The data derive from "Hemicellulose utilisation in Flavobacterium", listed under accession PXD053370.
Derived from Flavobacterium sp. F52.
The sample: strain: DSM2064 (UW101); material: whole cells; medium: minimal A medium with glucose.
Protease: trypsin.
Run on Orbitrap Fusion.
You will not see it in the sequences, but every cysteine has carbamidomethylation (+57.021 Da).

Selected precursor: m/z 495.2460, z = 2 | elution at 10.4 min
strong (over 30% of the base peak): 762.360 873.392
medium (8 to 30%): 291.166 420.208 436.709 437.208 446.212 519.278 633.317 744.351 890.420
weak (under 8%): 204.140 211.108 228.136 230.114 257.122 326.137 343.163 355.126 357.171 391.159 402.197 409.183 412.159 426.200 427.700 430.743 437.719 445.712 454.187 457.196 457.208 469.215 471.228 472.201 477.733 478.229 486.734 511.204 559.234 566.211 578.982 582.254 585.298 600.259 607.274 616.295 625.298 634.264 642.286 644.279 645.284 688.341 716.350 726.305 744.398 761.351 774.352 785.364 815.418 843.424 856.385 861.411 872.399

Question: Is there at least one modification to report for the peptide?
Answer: No, none.

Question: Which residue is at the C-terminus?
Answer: Lysine, symbol K.

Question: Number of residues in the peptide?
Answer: Residue count: 9.

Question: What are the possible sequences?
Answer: VQENVESGK, 99%

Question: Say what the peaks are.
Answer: y7 (762.360) | y8-NH3 (873.392) | y8 (890.420) | y6 (633.317) | y8-NH3 2+ (437.208) | y8-H2O 2+ (436.709) | y7-H2O (744.351) | y4 (420.208) | y3 (291.166) | y5 (519.278) | y8 2+ (445.712) | y4-H2O (402.197) | p-NH3 2+ (486.734) | b2 (228.136) | y6-NH3 (616.295) | b4 (471.228) | y8-H2O (872.399) | b4-NH3 (454.187) | int(ENV) (343.163) | int(ENVE) (472.201) | b3 (357.171) | b2-NH3 (211.108)

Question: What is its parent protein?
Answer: Small ribosomal subunit protein uS19 (rpsS, A0A1G5J7A3, Flavobacterium anhuiense), residues 19 to 27.

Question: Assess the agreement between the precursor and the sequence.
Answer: -5.1 ppm, based on a calculated m/z of 495.2485.